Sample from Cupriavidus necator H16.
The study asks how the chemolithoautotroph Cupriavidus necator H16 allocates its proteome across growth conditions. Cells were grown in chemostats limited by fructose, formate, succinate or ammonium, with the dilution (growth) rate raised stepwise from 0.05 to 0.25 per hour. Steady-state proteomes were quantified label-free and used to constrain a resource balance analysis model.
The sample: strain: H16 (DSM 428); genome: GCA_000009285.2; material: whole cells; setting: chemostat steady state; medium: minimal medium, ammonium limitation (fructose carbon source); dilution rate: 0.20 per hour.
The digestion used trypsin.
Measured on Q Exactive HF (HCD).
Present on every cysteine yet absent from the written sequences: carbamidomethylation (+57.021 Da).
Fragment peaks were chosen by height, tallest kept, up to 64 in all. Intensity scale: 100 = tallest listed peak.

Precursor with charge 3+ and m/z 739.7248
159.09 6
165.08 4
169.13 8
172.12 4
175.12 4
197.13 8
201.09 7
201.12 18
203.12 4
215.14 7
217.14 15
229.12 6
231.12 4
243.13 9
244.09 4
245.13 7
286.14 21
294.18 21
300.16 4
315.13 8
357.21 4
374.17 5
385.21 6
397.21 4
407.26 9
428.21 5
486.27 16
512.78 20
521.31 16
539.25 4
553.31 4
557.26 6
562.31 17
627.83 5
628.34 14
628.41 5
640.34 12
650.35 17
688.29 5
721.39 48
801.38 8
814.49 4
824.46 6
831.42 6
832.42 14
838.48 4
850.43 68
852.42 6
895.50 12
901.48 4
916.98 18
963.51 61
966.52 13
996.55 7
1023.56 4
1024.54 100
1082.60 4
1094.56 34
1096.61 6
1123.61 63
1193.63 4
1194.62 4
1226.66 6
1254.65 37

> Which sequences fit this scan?
GDLVSRPVAEVMLEAENLFK, 99%

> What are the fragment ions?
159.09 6 ?
165.08 4 ?
169.13 8 int. PV-CO
172.12 4 ?
175.12 4 ?
197.13 8 int. PV
201.09 7 int. AE
201.12 18 int. DL-CO
203.12 4 int. VM-CO
215.14 7 int. LE-CO
217.14 15 int. ML-CO
229.12 6 int. DL
231.12 4 int. VM
243.13 9 int. LE
244.09 4 int. EN
245.13 7 int. ML
286.14 21 b3
294.18 21 y2
300.16 4 int. VAE
315.13 8 int. AEN
357.21 4 a4
374.17 5 int. MLE
385.21 6 b4
397.21 4 int. PVAE
407.26 9 y3
428.21 5 int. AENL
486.27 16 ?
512.78 20 b10(2+)
521.31 16 y4
539.25 4 ?
553.31 4 b11-H2O(2+)
557.26 6 ?
562.31 17 b11(2+)
627.83 5 b12(2+)
628.34 14 b6
628.41 5 ?
640.34 12 ?
650.35 17 y5
688.29 5 ?
721.39 48 y6
801.38 8 ?
814.49 4 ?
824.46 6 b8
831.42 6 ?
832.42 14 y7-H2O
838.48 4 ?
850.43 68 y7
852.42 6 ?
895.50 12 b9
901.48 4 ?
916.98 18 y16(2+)
963.51 61 y8
966.52 13 y17(2+)
996.55 7 a10
1023.56 4 ?
1024.54 100 b10
1082.60 4 ?
1094.56 34 y9
1096.61 6 ?
1123.61 63 b11
1193.63 4 y10
1194.62 4 y10 iso1
1226.66 6 a12
1254.65 37 b12

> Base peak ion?
The annotation at m/z 1024.54 is b10, which stands for the first 10 residues (GDLVSRPVAE), charge 1+.

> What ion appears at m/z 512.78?
At m/z 512.78 the ion is b10(2+), which denotes the first 10 residues (GDLVSRPVAE), charge 2+.

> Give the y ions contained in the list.
y2, y3, y4, y5, y6, y7, y8, y9, y10, y16 and y17.